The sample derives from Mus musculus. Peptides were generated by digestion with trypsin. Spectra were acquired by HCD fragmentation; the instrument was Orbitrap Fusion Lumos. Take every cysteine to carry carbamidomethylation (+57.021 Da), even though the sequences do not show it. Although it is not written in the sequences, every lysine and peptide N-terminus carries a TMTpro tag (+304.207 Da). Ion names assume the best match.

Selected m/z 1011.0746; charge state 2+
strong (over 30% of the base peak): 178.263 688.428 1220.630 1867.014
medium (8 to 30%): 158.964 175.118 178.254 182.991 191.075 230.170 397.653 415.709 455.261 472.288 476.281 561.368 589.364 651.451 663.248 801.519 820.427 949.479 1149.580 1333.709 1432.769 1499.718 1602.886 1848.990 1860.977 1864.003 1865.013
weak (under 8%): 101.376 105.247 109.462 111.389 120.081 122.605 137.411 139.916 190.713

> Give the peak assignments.
* 175.118 = y1
* 455.261 = y4-NH3
* 472.288 = y4
* 476.281 = b2
* 561.368 = a3
* 589.364 = b3
* 688.428 = b4
* 801.519 = b5
* 820.427 = y7
* 949.479 = y8
* 1149.580 = y10
* 1220.630 = y11
* 1333.709 = y12
* 1432.769 = y13
* 1602.886 = y15

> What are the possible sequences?
- NGLVIASLENYAPLSR (99%)

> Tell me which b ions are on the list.
b2, b3, b4 and b5.

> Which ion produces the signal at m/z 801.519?
At m/z 801.519 the ion is b5, which denotes the first 5 residues (NGLVI), charge 1+.